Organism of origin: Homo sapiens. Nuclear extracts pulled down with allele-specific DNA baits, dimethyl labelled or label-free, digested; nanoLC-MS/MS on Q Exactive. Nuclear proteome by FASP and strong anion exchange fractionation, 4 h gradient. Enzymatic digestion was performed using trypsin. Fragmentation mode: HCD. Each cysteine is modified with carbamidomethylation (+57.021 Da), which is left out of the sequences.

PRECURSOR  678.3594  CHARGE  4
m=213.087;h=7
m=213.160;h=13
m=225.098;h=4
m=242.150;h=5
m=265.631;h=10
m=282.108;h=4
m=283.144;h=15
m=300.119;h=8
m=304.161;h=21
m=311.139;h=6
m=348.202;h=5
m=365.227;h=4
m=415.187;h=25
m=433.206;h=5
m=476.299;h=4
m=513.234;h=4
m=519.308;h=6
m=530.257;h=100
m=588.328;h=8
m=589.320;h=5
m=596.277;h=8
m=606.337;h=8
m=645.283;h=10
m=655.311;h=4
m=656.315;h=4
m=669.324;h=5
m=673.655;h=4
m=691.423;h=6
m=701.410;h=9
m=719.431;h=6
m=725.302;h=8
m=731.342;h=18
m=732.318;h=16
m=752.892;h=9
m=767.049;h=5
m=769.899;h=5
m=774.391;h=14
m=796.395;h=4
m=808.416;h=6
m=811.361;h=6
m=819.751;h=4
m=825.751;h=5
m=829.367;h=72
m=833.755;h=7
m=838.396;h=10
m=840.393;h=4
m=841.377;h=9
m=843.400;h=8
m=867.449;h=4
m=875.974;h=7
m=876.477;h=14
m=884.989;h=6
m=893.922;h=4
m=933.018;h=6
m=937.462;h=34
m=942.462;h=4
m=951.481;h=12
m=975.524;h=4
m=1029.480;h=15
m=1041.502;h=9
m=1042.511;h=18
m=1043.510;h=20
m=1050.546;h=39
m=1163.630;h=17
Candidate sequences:
1. LVISHEEELIPLHK[Carbamyl]SIPSDPEER [0.99]
Chemical formula: C119H192N32O40
Theoretical neutral mass: 2709.3974 Da
Share of listed intensity explained: 65%
Bond coverage: 14 of 22
Protein's organism: Homo sapiens
Measured neutral mass: 2709.408 Da
Order not fixed by the main ion series: L1-V2, I3-E7, P11-L12, H13-K14, E22-R23
Assigned peaks:
m=213.087;h=7 (int(DP))
m=213.160;h=13 (b2)
m=225.098;h=4 (int(SH))
m=242.150;h=5 (n/a)
m=265.631;h=10 (y4++)
m=282.108;h=4 (int(PSD-H2O))
m=283.144;h=15 (n/a)
m=300.119;h=8 (int(PSD))
m=304.161;h=21 (y2)
m=311.139;h=6 (n/a)
m=348.202;h=5 (int(PLH))
m=365.227;h=4 (n/a)
m=415.187;h=25 (y7++)
m=433.206;h=5 (y3)
m=476.299;h=4 (n/a)
m=513.234;h=4 (y4-NH3)
m=519.308;h=6 (n/a)
m=530.257;h=100 (y4)
m=588.328;h=8 (n/a)
m=589.320;h=5 (n/a)
m=596.277;h=8 (n/a)
m=606.337;h=8 (int(PLHK[Carbamyl]S))
m=645.283;h=10 (y5)
m=655.311;h=4 (n/a)
m=656.315;h=4 (n/a)
m=669.324;h=5 (y11++)
m=673.655;h=4 (n/a)
m=691.423;h=6 (n/a)
m=701.410;h=9 (n/a)
m=719.431;h=6 (n/a)
m=725.302;h=8 (n/a)
m=731.342;h=18 (n/a)
m=732.318;h=16 (y6)
m=752.892;h=9 (n/a)
m=767.049;h=5 (n/a)
m=769.899;h=5 (n/a)
m=774.391;h=14 (y13++)
m=796.395;h=4 (n/a)
m=808.416;h=6 (b7)
m=811.361;h=6 (y7-H2O)
m=819.751;h=4 (n/a)
m=825.751;h=5 (n/a)
m=829.367;h=72 (y7)
m=833.755;h=7 (n/a)
m=838.396;h=10 (n/a)
m=840.393;h=4 (n/a)
m=841.377;h=9 (n/a)
m=843.400;h=8 (n/a)
m=867.449;h=4 (n/a)
m=875.974;h=7 (b15-H2O++)
m=876.477;h=14 (b15-NH3++)
m=884.989;h=6 (b15++)
m=893.922;h=4 (n/a)
m=933.018;h=6 (b16-NH3++)
m=937.462;h=34 (b8)
m=942.462;h=4 (n/a)
m=951.481;h=12 (n/a)
m=975.524;h=4 (n/a)
m=1029.480;h=15 (y9)
m=1041.502;h=9 (n/a)
m=1042.511;h=18 (n/a)
m=1043.510;h=20 (n/a)
m=1050.546;h=39 (b9)
m=1163.630;h=17 (b10)